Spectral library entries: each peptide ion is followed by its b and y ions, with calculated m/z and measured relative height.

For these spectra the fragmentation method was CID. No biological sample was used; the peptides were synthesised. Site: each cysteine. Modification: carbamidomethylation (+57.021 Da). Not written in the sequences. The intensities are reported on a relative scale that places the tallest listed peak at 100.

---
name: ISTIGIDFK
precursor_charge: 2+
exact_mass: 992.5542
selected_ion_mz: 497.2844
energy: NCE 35
mass_to_charge: [880.48, 793.45, 700.39, 692.40, 585.36, 579.31, 522.29, 472.28, 440.74, 415.26, 409.21, 397.23, 346.70, 302.17, 294.18, 201.12]
h: [32, 89, 43, 39, 7, 100, 14, 4, 7, 14, 21, 43, 4, 4, 61, 21]
label: ["y8", "y7", "b7", "y6", "b6", "y5", "y4", "b5", "y8++", "b4", "y3", "y7++", "y6++", "b3", "y2", "b2"]

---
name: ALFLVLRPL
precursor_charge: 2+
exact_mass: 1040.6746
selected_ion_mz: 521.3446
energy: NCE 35
mass_to_charge: [857.56, 813.53, 710.49, 657.43, 597.41, 544.35, 498.34, 485.83, 455.80, 445.28, 429.28, 407.27, 385.26, 332.20, 229.15, 185.13]
h: [5, 100, 9, 16, 16, 20, 31, 1, 2, 11, 12, 8, 17, 9, 52, 1]
label: ["y7", "b7", "y6", "b6", "y5", "b5", "y4", "y8++", "b8++", "b4", "y7++", "b7++", "y3", "b3", "y2", "b2"]

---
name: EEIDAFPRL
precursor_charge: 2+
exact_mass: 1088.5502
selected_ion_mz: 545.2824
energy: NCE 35
mass_to_charge: [831.47, 718.39, 705.31, 603.36, 558.24, 532.32, 487.20, 479.74, 416.24, 385.26, 372.18, 288.20, 259.09]
h: [12, 30, 7, 17, 3, 67, 2, 2, 10, 100, 4, 4, 7]
label: ["y7", "y6", "b6", "y5", "b5", "y4", "b4", "b8++", "y7++", "y3", "b3", "y2", "b2"]

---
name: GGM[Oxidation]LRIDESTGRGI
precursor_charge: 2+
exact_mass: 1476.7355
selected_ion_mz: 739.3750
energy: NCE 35
mass_to_charge: [1133.53, 1076.50, 975.46, 947.48, 888.42, 834.40, 759.38, 719.37, 682.35, 673.83, 645.32, 644.35, 608.84, 590.33, 552.29, 531.27, 503.29, 402.25, 380.19, 375.17, 262.09]
h: [3, 5, 3, 11, 21, 15, 76, 100, 3, 27, 42, 7, 9, 46, 2, 7, 4, 4, 2, 1, 2]
label: ["b11", "b10", "b9", "y9", "b8", "y8", "b7", "y7", "y12++", "b13++", "b12++", "b6", "y11++", "y6", "y10++", "b5", "y5", "y4", "b7++", "b4", "b3"]

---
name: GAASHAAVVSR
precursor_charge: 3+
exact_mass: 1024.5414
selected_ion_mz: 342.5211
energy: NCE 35
mass_to_charge: [566.27, 460.29, 449.25, 413.73, 382.71, 370.21, 361.22, 333.17, 287.14, 283.64, 262.15, 230.65, 200.10, 181.11, 129.07]
h: [2, 3, 100, 7, 2, 2, 7, 7, 5, 4, 3, 2, 1, 2, 6]
label: ["b7", "y4", "y9++", "y8++", "b9++", "y7++", "y3", "b8++", "b4", "b7++", "y2", "y4++", "b3", "y3++", "b2"]

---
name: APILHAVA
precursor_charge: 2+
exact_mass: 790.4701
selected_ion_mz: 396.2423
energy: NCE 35
mass_to_charge: [720.44, 702.43, 623.39, 603.36, 532.32, 510.30, 360.72, 351.72, 312.20, 302.18, 282.18, 260.16, 189.12, 169.10]
h: [3, 15, 19, 11, 7, 9, 57, 100, 5, 9, 3, 1, 3, 7]
label: ["y7", "b7", "y6", "b6", "b5", "y5", "y7++", "b7++", "y6++", "b6++", "b3", "y3", "y2", "b2"]

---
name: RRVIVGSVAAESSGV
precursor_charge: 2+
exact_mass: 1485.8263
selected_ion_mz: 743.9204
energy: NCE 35
mass_to_charge: [1330.73, 1138.67, 1009.63, 938.59, 867.55, 685.38, 681.45, 665.87, 656.87, 624.43, 620.29, 613.35, 569.84, 549.25, 525.36, 505.32, 478.21, 469.80, 434.28, 412.28, 384.75, 349.17, 313.21]
h: [3, 1, 1, 3, 3, 34, 3, 3, 9, 3, 3, 15, 100, 3, 4, 18, 1, 15, 4, 3, 1, 3, 3]
label: ["y14", "b11", "b10", "b9", "b8", "b14++", "b6", "y14++", "b13++", "b5", "y7", "b12++", "b11++", "y6", "b4", "b10++", "y5", "b9++", "b8++", "b3", "b7++", "y4", "b2"]

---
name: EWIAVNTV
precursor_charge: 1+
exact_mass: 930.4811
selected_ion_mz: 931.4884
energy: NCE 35
mass_to_charge: [814.41, 802.45, 713.36, 616.37, 599.32, 503.28, 500.25, 432.25, 429.21, 316.13]
h: [100, 1, 27, 17, 75, 14, 17, 4, 12, 9]
label: ["b7", "y7", "b6", "y6", "b5", "y5", "b4", "y4", "b3", "b2"]

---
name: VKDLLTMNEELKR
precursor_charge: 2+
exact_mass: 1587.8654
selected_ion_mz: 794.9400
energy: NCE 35
mass_to_charge: [1414.76, 1361.71, 1286.67, 1246.68, 1173.58, 1133.60, 1044.54, 1020.51, 919.47, 915.50, 801.45, 788.43, 745.41, 681.36, 674.38, 670.41, 643.84, 623.84, 569.37, 567.30, 545.34, 510.76, 460.24, 456.28, 416.30, 343.20, 303.21]
h: [9, 22, 5, 17, 7, 41, 4, 100, 37, 2, 2, 18, 21, 45, 7, 8, 1, 16, 13, 3, 10, 2, 1, 6, 7, 7, 3]
label: ["b12", "y11", "b11", "y10", "b10", "y9", "b9", "y8", "y7", "b8", "b7", "y6", "y12++", "y11++", "y5", "b6", "b11++", "y10++", "b5", "y9++", "y4", "y8++", "y7++", "b4", "y3", "b3", "y2"]

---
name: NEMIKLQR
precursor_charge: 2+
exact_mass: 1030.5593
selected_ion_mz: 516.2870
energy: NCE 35
mass_to_charge: [917.52, 857.45, 788.48, 729.40, 657.44, 616.31, 544.36, 488.22, 459.27, 429.23, 416.26, 394.74, 375.13, 365.20, 329.22, 303.18, 272.68, 244.09, 175.12]
h: [1, 11, 74, 34, 83, 3, 100, 34, 31, 4, 73, 66, 68, 2, 2, 20, 4, 41, 9]
label: ["y7", "b7", "y6", "b6", "y5", "b5", "y4", "b4", "y7++", "b7++", "y3", "y6++", "b3", "b6++", "y5++", "y2", "y4++", "b2", "y1"]